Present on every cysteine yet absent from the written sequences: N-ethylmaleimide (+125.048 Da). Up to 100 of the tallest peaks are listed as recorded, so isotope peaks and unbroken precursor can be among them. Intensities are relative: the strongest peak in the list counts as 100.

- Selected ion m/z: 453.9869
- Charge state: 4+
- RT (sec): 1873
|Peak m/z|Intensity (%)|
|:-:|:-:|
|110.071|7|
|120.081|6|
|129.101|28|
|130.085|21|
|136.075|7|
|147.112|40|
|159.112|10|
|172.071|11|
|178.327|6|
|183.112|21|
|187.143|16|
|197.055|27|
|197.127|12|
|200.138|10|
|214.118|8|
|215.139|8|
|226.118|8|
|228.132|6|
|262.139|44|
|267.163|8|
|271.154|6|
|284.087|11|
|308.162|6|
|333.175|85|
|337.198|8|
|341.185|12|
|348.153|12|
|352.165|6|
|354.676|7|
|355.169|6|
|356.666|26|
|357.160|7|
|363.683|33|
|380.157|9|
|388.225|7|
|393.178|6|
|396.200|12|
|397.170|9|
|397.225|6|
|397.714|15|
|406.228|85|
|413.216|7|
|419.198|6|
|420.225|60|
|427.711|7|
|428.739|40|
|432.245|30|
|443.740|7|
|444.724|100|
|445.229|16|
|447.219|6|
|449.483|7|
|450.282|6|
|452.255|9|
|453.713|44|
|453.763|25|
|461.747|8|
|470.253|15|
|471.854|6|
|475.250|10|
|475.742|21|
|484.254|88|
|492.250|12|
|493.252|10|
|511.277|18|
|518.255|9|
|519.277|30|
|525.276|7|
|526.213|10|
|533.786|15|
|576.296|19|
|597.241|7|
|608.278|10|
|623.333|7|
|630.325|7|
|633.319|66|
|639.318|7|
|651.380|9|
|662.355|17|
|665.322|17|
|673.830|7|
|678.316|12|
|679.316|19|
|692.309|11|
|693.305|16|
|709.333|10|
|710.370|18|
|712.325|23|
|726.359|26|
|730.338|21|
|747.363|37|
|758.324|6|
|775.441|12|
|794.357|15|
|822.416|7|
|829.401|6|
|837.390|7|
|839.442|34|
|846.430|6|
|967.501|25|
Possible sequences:
  KAHLM[+15.9949]EIQVNGGSVADK (secure)
Elemental formula: C76H129N23O26S
Calculated mass: 1811.9200 Da
Error: -0.8 ppm
Intensity explained: 50%
Cleavages seen: 14 of 16
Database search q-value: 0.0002
Measured neutral mass: 1811.918 Da
Order taken from the database: K1-A2, M5-E6
Fragment matches:
  110.07 immonium H
  129.10 y1-H2O
  130.09 y1-NH3
  147.11 y1
  172.07 int NG
  183.11 b2-NH3
  200.14 b2
  214.12 int VN
  228.13 int QV
  262.14 y2
  333.18 y3
  337.20 b3
  354.68 b6-H2O^2+
  355.17 b6-NH3^2+
  363.68 b6^2+
  413.22 b11^3+
  420.23 b7^2+
  432.25 y4
  449.48 p-H2O^4+
  450.28 b4
  475.25 b8-H2O^2+
  475.74 b8-NH3^2+
  484.25 b8^2+
  519.28 y5
  525.28 b9-NH3^2+
  533.79 b9^2+
  576.30 y6
  633.32 y7
  639.32 b12-NH3^2+
  709.33 b6-NH3
  726.36 b6
  730.34 y8-NH3
  747.36 y8
  775.44 b7-CH4SO
  822.42 b7-NH3
  829.40 y9-NH3
  839.44 b7
  846.43 y9
  967.50 b8

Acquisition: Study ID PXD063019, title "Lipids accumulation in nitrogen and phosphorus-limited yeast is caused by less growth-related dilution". The study covers Yarrowia lipolytica and Rhodotorula toruloides. Sample conditions: strain: IFO0880; material: cells; method: label-free data-dependent acquisition, Orbitrap Fusion Lumos. Cleaved with trypsin. The spectra were recorded with HCD fragmentation.